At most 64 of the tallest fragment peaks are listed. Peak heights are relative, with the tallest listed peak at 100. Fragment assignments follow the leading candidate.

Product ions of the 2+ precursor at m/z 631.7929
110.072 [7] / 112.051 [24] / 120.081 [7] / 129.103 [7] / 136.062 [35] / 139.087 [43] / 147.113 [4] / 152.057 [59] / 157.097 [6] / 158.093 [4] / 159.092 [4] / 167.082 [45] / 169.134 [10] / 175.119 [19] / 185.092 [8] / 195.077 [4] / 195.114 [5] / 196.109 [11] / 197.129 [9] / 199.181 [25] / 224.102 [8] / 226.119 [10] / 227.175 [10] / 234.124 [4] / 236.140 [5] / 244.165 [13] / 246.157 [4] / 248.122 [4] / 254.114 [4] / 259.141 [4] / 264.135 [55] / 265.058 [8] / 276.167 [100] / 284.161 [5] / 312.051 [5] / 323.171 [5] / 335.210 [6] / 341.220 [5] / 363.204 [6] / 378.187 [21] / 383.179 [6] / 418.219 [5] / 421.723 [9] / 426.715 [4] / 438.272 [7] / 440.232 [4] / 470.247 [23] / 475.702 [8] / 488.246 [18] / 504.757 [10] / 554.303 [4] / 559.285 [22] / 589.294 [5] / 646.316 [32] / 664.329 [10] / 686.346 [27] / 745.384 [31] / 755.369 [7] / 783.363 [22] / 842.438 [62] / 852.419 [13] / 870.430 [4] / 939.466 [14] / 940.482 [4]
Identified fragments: 129.103: a2 | 139.087: b2-H2O | 157.097: b2 | 158.093: y1-NH3 | 175.119: y1 | 226.119: b3-H3PO4 | 259.141: y2-NH3 | 276.167: y2 | 284.161: PVS internal | 323.171: b4-H3PO4 | 421.723: y8++ | 470.247: y9++ | 504.757: y10-H3PO4++ | 559.285: y5 | 646.316: y6 | 745.384: y7 | 842.438: y8
Possible sequences:
1. VGS[+79.9663]PPVSPADTR (98%)
Mods: phosphorylation on S3; Molecular formula: C50H84N15O21P; Precursor mass error: +0.7 ppm; Bond coverage: 8 of 11; Source protein: Uncharacterized protein (NCU02120, Q7SCY4); Protein positions: 236-247; Protein's organism: Neurospora crassa; Order not shown by the fragments: V1-G2, P8-D10

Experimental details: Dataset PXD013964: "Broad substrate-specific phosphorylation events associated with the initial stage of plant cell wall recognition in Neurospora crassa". Species of origin: Neurospora crassa. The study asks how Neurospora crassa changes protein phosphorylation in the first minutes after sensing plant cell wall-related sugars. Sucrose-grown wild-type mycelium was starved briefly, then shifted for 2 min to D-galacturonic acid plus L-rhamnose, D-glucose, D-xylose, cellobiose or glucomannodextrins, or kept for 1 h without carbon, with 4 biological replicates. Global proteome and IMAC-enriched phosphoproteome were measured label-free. Experimental condition: strain: FGSC 2489; genotype: wild type; medium: Vogel's salts, pre-grown on 2% sucrose; treatment: glucomannodextrins; dose: 2 mM; time: 2 minute; extract: IMAC phosphopeptide enrichment. enzyme=trypsin. Instrument for these spectra: Q Exactive.